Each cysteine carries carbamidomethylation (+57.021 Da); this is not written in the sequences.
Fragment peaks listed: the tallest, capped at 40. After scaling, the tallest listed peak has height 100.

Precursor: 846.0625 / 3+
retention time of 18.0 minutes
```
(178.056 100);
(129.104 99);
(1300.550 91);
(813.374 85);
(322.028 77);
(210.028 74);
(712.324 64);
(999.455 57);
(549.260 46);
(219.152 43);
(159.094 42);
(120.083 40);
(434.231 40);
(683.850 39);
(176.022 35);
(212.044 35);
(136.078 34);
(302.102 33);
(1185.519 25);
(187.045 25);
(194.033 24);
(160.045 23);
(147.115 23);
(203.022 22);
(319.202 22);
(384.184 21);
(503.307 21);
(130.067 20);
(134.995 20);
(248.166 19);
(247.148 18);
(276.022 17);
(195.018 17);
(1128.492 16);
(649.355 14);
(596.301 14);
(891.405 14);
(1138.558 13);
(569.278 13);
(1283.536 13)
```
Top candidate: VFKQYANDNGVDGEWTYDDATK [0.90]
Molecular formula: C112H158N28O40
Calculated monoisotopic mass: 2535.1190 Da
Mass error: +18.4 ppm
Share of listed intensity explained: 57%
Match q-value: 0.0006
Measured neutral mass: 2535.166 Da
Order not fixed by the main ion series: V1-F2, K3-Q4, Y5-G10
Labelled peaks:
y1-H2O	129.104
y11	1300.550
y7	813.374
y6	712.324
y8	999.455
y5	549.260
a2	219.152
Imm-W	159.094
Imm-F	120.083
y4	434.231
Imm-Y	136.078
DGE internal	302.102
y10	1185.519
y1	147.115
y3	319.202
b4	503.307
y2	248.166
b2	247.148
y9	1128.492
b10++	569.278

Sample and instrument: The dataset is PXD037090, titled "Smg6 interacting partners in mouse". Sample source (organism): Mus musculus. Digestion enzyme: trypsin. Tandem mass spectra were obtained on LTQ Orbitrap Elite by means of HCD fragmentation.